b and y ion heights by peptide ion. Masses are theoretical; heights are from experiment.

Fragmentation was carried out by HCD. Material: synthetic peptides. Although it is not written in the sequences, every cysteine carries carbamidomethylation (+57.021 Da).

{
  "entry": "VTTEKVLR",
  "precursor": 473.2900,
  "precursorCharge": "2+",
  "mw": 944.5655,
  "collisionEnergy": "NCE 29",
  "msms": [[175.119, 110, "y1"], [201.123, 235, "b2"], [258.187, 36, "y4++"], [288.203, 84, "y2"], [302.171, 3, "b3"], [322.708, 35, "y5++"], [373.232, 616, "y6++"], [387.271, 192, "y3"], [423.756, 999, "y7++"], [431.214, 18, "b4"], [515.366, 385, "y4"], [559.309, 19, "b5"], [644.409, 336, "y5"], [658.377, 21, "b6"], [745.457, 843, "y6"], [771.461, 13, "b7"], [846.504, 245, "y7"]]
}

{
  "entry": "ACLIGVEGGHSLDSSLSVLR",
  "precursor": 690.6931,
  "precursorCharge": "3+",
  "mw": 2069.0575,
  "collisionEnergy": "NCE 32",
  "msms": [[175.119, 163, "y1"], [232.075, 64, "b2"], [288.203, 56, "y2"], [345.159, 429, "b3"], [458.243, 40, "b4"], [474.303, 69, "y4"], [607.330, 104, "y11++"], [635.841, 41, "y12++"], [664.352, 155, "y13++"], [728.873, 248, "y14++"], [743.376, 60, "b7"], [761.452, 138, "y7"], [778.407, 186, "y15++"], [806.918, 999, "y16++"], [863.460, 357, "y17++"], [876.479, 190, "y8"], [989.563, 123, "y9"], [1076.595, 274, "y10"], [1213.654, 74, "y11"], [1327.696, 64, "y13"]]
}

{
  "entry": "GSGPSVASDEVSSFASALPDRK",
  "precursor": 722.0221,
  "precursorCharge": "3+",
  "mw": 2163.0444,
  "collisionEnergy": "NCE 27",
  "msms": [[145.061, 14, "b2"], [147.113, 10, "y1"], [202.082, 4, "b3"], [258.150, 8, "y4++"], [299.135, 19, "b4"], [303.214, 57, "y2"], [314.692, 8, "y5++"], [350.211, 4, "y6++"], [386.167, 19, "b5"], [393.727, 23, "y7++"], [418.241, 4, "y3"], [429.246, 17, "y8++"], [485.235, 66, "b6"], [502.780, 16, "y9++"], [515.294, 214, "y4"], [546.296, 17, "y10++"], [556.273, 16, "b7"], [589.812, 38, "y11++"], [628.378, 78, "y5"], [639.346, 24, "y12++"], [699.415, 48, "y6"], [703.867, 42, "y13++"], [761.381, 66, "y14++"], [786.447, 112, "y7"], [804.897, 330, "y15++"], [840.415, 999, "y16++"], [857.484, 79, "y8"], [887.374, 10, "b10"], [889.950, 162, "y17++"], [933.466, 153, "y18++"], [981.992, 63, "y19++"], [986.443, 9, "b11"], [1004.552, 30, "y9"], [1010.503, 45, "y20++"], [1073.475, 4, "b12"], [1091.584, 25, "y10"], [1178.616, 44, "y11"], [1277.685, 9, "y12"]]
}

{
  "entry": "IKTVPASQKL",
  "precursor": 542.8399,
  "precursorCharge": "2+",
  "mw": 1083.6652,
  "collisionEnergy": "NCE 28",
  "msms": [[132.102, 20, "y1"], [242.186, 342, "b2"], [260.197, 108, "y2"], [343.234, 93, "b3"], [388.255, 19, "y3"], [442.302, 140, "b4"], [475.287, 46, "y4"], [477.293, 63, "b9++"], [486.298, 338, "y9++"], [539.355, 7, "b5"], [546.325, 25, "y5"], [610.392, 15, "b6"], [643.377, 999, "y6"], [697.424, 12, "b7"], [742.446, 181, "y7"], [825.483, 134, "b8"], [843.493, 861, "y8"], [953.578, 12, "b9"], [971.588, 49, "y9"]]
}

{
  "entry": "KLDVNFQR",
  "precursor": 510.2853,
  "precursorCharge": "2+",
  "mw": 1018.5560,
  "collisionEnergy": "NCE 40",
  "msms": [[175.119, 431, "y1"], [242.186, 84, "b2"], [303.178, 100, "y2"], [357.213, 73, "b3"], [450.246, 137, "y3"], [456.282, 18, "b4"], [564.289, 274, "y4"], [570.325, 7, "b5"], [663.357, 694, "y5"], [778.384, 999, "y6"], [845.452, 4, "b7"], [891.468, 623, "y7"]]
}

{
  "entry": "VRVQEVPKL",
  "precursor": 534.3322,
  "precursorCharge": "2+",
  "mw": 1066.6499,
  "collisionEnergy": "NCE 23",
  "msms": [[132.102, 33, "y1"], [256.177, 7, "b2"], [260.197, 27, "y2"], [306.677, 8, "b5++"], [356.211, 39, "b6++"], [357.250, 414, "y3"], [404.737, 36, "b7++"], [456.318, 79, "y4"], [468.785, 46, "b8++"], [483.304, 13, "b4"], [585.361, 6, "y5"], [612.346, 149, "b5"], [711.415, 999, "b6"], [808.468, 15, "b7"], [812.488, 10, "y7"], [936.562, 23, "b8"]]
}

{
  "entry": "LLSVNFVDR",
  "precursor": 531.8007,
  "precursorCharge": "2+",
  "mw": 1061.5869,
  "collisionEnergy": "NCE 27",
  "msms": [[175.119, 63, "y1"], [227.175, 420, "b2"], [290.146, 36, "y2"], [314.207, 95, "b3"], [325.666, 10, "y5++"], [375.201, 9, "y6++"], [389.214, 73, "y3"], [413.276, 5, "b4"], [418.717, 16, "y7++"], [475.259, 37, "y8++"], [527.319, 5, "b5"], [536.283, 88, "y4"], [650.326, 309, "y5"], [674.387, 3, "b6"], [749.394, 122, "y6"], [773.456, 1, "b7"], [836.426, 999, "y7"], [888.483, 1, "b8"], [949.510, 78, "y8"]]
}

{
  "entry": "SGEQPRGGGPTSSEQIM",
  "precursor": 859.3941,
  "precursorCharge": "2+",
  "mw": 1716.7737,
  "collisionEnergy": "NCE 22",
  "msms": [[145.061, 7, "b2"], [150.058, 23, "y1"], [263.142, 93, "y2"], [274.103, 40, "b3"], [391.201, 63, "y3"], [402.162, 108, "b4"], [499.215, 4, "b5"], [512.744, 5, "b11++"], [520.244, 14, "y4"], [556.260, 9, "b12++"], [599.776, 19, "b13++"], [607.276, 21, "y5"], [658.817, 40, "y13++"], [664.297, 96, "b14++"], [694.308, 17, "y6"], [712.337, 12, "b7"], [722.846, 51, "y14++"], [728.327, 999, "b15++"], [769.359, 25, "b8"], [784.869, 896, "b16++"], [787.367, 10, "y15++"], [826.380, 35, "b9"], [892.408, 18, "y8"], [923.433, 5, "b10"], [949.430, 14, "y9"], [1006.451, 7, "y10"], [1024.481, 67, "b11"], [1063.472, 12, "y11"], [1111.513, 66, "b12"], [1198.545, 33, "b13"], [1316.626, 81, "y13"], [1327.587, 82, "b14"], [1455.646, 54, "b15"]]
}

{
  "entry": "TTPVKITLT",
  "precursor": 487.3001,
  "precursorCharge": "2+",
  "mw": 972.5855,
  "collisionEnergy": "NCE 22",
  "msms": [[120.066, 26, "y1"], [203.103, 246, "b2"], [233.150, 6, "y2"], [300.155, 1, "b3"], [334.197, 1, "y3"], [371.229, 2, "b7++"], [386.252, 999, "y7++"], [399.224, 2, "b4"], [427.771, 4, "b8++"], [436.776, 15, "y8++"], [447.281, 5, "y4"], [527.319, 1, "b5"], [575.376, 10, "y5"], [640.403, 2, "b6"], [674.445, 6, "y6"], [741.451, 6, "b7"], [771.497, 264, "y7"], [854.535, 11, "b8"], [872.545, 1, "y8"]]
}

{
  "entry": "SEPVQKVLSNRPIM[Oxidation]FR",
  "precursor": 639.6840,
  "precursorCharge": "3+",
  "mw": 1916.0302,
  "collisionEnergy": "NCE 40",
  "msms": [[175.119, 999, "y1"], [217.082, 661, "b2"], [314.135, 184, "b3"], [322.187, 216, "y2"], [518.771, 179, "y8++"], [575.313, 394, "y9++"], [624.848, 490, "y10++"], [679.360, 223, "y5"], [688.895, 563, "y11++"], [752.924, 775, "y12++"], [802.459, 258, "y13++"], [850.985, 274, "y14++"]]
}

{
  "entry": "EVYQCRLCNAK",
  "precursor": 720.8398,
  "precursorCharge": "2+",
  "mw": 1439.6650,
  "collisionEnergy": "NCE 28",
  "msms": [[147.113, 617, "y1"], [229.118, 199, "b2"], [332.193, 255, "y3"], [492.223, 281, "y4"], [606.784, 999, "y9++"], [647.787, 162, "b10++"], [656.318, 652, "y10++"], [921.439, 246, "y7"], [1049.498, 245, "y8"], [1212.561, 248, "y9"], [1294.567, 492, "b10"]]
}

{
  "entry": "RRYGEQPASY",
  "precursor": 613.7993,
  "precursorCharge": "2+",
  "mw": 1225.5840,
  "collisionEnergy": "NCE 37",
  "msms": [[182.081, 669, "y1"], [269.113, 867, "y2"], [331.672, 392, "b5++"], [395.701, 548, "b6++"], [437.203, 633, "y4"], [444.228, 999, "b7++"], [479.746, 790, "b8++"], [523.262, 311, "b9++"], [662.337, 407, "b5"]]
}